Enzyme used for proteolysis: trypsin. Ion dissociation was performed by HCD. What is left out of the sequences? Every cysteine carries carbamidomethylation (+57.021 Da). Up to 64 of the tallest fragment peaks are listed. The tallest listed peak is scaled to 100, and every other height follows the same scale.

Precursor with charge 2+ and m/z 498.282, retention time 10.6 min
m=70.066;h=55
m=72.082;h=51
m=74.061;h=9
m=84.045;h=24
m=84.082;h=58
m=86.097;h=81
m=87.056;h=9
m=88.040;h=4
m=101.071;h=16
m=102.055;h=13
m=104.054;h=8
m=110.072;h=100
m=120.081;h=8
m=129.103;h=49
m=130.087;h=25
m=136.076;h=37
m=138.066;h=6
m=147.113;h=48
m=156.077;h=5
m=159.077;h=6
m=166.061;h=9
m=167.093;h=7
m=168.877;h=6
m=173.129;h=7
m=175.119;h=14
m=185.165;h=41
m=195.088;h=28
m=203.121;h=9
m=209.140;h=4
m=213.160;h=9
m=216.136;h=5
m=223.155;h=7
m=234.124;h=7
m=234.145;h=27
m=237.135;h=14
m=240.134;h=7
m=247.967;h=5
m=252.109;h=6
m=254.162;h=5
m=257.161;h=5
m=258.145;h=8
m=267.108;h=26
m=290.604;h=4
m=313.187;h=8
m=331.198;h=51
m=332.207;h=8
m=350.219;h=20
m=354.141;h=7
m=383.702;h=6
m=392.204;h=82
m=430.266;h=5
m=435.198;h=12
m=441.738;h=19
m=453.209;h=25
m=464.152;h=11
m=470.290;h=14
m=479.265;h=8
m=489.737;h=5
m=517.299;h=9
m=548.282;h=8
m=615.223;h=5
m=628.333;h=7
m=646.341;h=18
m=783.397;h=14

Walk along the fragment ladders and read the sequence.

Converting the precursor at m/z 498.282 (2+) to neutral mass gives 994.549 Da.

With water plus a proton (19.018) as the starting point, the y ladder from the C-terminus reads:
y1 147.113: +128.095 = K
y2 234.145: +87.032 = S
y3 331.198: +97.053 = P
y4 430.266: +99.068 = V
y5 517.299: +87.033 = S
y6 646.341: +129.042 = E
y7 783.397: +137.056 = H
Delta (MH+ - last y): 212.16 = possibly L/I + V (order not shown)

From the N-terminus, the b series, with one proton (1.007) as its origin:
b2 213.160: +212.153 = possibly L/I + V (order not shown)
b3 350.219: +137.059 = H
b4 479.265: +129.046 = E

That gives (212.153 Da)HESVPSK; these steps do not settle the rest.

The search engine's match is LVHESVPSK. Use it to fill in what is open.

212.153 = LV (calculated 212.152)
Its calculated mass is 994.545 Da, and the precursor gives 994.549.

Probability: 0.99
Fragment matches: 147.11 [y1], 234.15 [y2], 331.20 [y3], 430.27 [y4], 517.30 [y5], 646.34 [y6], 783.40 [y7], 392.20 [y7^2], 441.74 [y8^2], 213.16 [b2], 350.22 [b3], 479.27 [b4], 240.13 [b4^2], 129.10 [y1-H2O], 130.09 [y1-NH3], 216.14 [y2-H2O], 313.19 [y3-H2O], 628.33 [y6-H2O], 332.21 [b3-H2O], 548.28 [b5-H2O], 185.17 [a2], 209.14 [internal-VH-CO], 237.14 [internal-VH], 267.11 [internal-HE], 354.14 [internal-HES], 453.21 [internal-VHES], 70.07 [imm. P], 72.08 [imm. V], 84.05 [imm. E-H2O], 84.08 [imm. K-NH3], 86.10 [imm. L/I], 102.06 [imm. E], 110.07 [imm. H]